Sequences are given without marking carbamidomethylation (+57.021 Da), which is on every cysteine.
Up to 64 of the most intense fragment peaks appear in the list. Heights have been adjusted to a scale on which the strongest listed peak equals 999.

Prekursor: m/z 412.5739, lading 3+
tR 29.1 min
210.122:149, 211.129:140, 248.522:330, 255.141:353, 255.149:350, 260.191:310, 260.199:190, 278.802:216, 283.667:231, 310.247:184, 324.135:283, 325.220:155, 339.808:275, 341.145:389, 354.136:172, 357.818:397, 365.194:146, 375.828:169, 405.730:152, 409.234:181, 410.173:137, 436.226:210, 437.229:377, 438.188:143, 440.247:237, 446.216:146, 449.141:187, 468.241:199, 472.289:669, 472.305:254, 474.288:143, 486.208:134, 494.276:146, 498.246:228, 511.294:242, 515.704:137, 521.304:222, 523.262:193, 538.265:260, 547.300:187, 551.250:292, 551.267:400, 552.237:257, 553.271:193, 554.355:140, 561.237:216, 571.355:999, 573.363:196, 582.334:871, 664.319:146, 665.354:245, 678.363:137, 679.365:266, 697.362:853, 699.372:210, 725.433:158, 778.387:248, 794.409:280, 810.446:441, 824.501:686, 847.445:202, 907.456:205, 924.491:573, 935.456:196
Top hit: LVVNIDAHNLK
Confidence: confident, 99%
Lower-ranked matches: none close
Precursor mass error: -2.8 ppm; Intensity explained: 24%; Bond coverage: 6 of 10; Protein match: Lipoprotein (BAB1_1999, Q2YR70); Observed mass: 1234.700 Da
Labelled peaks:
  260.199 y2
  365.194 internal HNL
  405.730 y7 2+
  494.276 y4-NH3
  511.294 y4
  582.334 y5
  679.365 y6-H2O
  697.362 y6
  725.433 b7
  810.446 y7
  907.456 y8-NH3
  924.491 y8

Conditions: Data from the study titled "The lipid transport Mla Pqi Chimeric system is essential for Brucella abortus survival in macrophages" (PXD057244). Organism(s): Brucella abortus. Experimental condition: material: cell lysate; extract: Strep-tag affinity pull-down of MpcA (MagStrep XT beads). Protease: trypsin. Instrument of acquisition: timsTOF Pro.